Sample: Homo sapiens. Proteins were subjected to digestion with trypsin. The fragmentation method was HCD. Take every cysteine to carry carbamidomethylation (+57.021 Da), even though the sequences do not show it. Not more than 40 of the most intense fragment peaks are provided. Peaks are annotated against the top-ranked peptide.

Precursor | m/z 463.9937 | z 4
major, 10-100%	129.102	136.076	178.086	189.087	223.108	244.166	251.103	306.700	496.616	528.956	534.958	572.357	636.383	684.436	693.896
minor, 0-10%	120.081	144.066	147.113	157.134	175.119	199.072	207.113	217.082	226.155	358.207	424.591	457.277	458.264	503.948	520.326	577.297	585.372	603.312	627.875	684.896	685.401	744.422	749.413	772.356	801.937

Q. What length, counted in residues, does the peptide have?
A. 16 amino acid residues.

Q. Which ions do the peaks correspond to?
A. 223.108 a2, 693.896 y12^2, 534.958 y14^3, 136.076 imm. Y, 636.383 y11^2, 129.102 y1-18, 189.087 int. DT-28, 244.166 y2, 496.616 y13^3, 572.357 y10^2, 251.103 b2, 684.436 y6, 217.082 int. DT, 120.081 imm. F, 744.422 y13^2, 585.372 y5, 457.277 y4, 424.591 y11^3, 627.875 y11-17^2, 685.401 y12-18^2 13C, 801.937 y14^2, 147.113 y1, 199.072 int. DT-18, 226.155 y2-18, 358.207 y3, 684.896 y12-18^2

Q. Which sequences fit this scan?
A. SYDTDQGRVFVKVNPK
ID confidence: almost certain, 99%

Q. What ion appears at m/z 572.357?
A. The signal at m/z 572.357 corresponds to y10^2, namely the last 10 residues (GRVFVKVNPK), charge 2+.